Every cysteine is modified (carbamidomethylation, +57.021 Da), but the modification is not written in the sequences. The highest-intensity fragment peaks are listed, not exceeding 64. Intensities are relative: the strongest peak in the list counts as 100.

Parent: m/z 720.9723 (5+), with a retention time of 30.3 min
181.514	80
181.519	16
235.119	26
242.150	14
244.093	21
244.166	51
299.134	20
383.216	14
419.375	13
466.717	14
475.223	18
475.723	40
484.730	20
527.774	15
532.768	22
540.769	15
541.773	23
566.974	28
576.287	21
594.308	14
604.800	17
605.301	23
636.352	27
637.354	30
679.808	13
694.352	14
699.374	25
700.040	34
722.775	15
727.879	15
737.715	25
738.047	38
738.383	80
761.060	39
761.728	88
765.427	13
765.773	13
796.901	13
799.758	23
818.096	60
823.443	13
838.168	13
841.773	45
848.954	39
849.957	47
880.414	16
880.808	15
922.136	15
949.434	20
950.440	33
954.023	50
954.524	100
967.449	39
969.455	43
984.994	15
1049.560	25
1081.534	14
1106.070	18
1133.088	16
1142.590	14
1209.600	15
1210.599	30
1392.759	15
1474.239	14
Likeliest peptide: LAHAEATGESLAGIADGMPLPHAPLCVGVHSPTVPK, 60%; or other, 40%
Observed mass: 3599.825 Da
Peak identities: 244.166 [y2], 967.449 [b10], 605.301 [b13++ isotope], 576.287 [b12++], 949.434 [b10-H2O], 475.223 [b10-H2O++], 604.800 [b13++], 880.414 [b9], 540.769 [b11++], 383.216 [y7++], 694.352 [b7], 765.427 [y7]

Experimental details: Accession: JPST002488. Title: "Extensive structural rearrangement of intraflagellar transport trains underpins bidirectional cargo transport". The sample was sourced from Chlamydomonas reinhardtii. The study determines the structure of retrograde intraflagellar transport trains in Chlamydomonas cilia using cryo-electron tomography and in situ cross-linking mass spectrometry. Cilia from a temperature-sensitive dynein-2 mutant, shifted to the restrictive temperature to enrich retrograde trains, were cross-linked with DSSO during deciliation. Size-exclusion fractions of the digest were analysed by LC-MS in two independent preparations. Conditions of this sample: strain: CC-4422 (dhc1b-3, mt+); genotype: dhc1b-3 temperature-sensitive dynein-2 heavy chain mutant; material: cilia; treatment: 34 °C for 10 hours, in situ DSSO cross-linking; medium: Tris-acetate-phosphate (TAP); extract: DSSO cross-linked peptides, size exclusion chromatography fraction; fraction: SEC B2. Proteolytic enzyme: trypsin. For these measurements the instrument was Orbitrap Eclipse.